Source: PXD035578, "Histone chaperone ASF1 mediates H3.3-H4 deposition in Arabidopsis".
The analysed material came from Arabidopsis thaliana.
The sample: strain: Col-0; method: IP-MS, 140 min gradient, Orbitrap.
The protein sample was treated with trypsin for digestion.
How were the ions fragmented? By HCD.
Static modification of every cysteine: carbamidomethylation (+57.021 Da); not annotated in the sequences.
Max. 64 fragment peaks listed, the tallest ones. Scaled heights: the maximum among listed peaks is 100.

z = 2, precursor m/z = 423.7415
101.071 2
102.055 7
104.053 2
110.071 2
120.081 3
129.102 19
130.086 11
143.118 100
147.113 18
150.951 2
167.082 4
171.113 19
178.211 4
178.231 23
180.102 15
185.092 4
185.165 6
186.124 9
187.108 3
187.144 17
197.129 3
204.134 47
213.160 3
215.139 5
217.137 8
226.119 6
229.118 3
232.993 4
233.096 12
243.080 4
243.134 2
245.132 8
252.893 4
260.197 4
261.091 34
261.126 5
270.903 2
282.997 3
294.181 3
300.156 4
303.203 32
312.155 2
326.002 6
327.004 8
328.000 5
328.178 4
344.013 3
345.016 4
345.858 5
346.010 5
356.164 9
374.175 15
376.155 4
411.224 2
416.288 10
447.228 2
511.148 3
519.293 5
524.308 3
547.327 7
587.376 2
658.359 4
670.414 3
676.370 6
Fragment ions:
- 147.113: y1 +K
- 204.134: y2 +G
- 303.203: y3 +V
- 416.288: y4 +L
- 547.327: y5 +M
- 676.370: y6 +E
- 171.113: b2 +GL
- 300.156: b3 +E
- 129.102: y1-18
- 130.086: y1-17
- 186.124: y2-18
- 187.108: y2-17
- 658.359: y6-18
- 143.118: a2
- 185.165: internal LV-28
- 213.160: internal LV
- 215.139: internal LE-28
- 217.137: internal ML-28
- 233.096: internal EM-28
- 243.080: internal EM-18
- 243.134: internal LE
- 245.132: internal ML
- 261.091: internal EM
- 356.164: internal LEM-18
- 374.175: internal LEM
- 102.055: Imm-E
- 104.053: Imm-M
Peptide call: GLEMLVGK 0.99
Molecular formula: C37H67N9O11S
Calculated mass: 845.4681 Da
Matched intensity: 69%
Cleavages seen: 6 of 7
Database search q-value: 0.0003